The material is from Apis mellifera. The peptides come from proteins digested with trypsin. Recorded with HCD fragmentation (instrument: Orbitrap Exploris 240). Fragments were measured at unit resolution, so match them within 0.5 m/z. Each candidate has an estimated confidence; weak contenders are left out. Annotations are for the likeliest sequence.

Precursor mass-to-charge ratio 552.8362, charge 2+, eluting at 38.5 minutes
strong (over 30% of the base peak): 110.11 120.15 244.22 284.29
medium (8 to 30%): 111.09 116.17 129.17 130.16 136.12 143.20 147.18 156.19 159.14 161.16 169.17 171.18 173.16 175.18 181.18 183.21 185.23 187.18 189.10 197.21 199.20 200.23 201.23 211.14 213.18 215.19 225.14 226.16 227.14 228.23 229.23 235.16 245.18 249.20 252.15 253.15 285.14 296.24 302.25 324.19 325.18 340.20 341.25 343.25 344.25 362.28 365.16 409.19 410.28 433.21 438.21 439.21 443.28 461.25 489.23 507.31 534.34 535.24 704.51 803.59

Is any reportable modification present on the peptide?
No.

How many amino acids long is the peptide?
Its length is 10 residues.

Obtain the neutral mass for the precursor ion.
Applying (m/z − 1.00728) × 2 yields 1103.658 Da.

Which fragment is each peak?
244.22 → y(2)
284.29 → b(3)-H2O
120.15 → imm(F)
189.10 → b(2)
704.51 → y(6)
161.16 → a(2)
171.18 → b(2)-H2O
226.16 → y(2)-H2O
129.17 → y(1)-H2O
147.18 → y(1)
343.25 → y(3)
302.25 → b(3)
803.59 → y(7)

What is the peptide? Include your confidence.
STIVLTFVPK
Certainty: almost certain
Other possibilities: none found

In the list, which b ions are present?
b2 and b3.

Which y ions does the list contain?
y1, y2, y3, y6 and y7.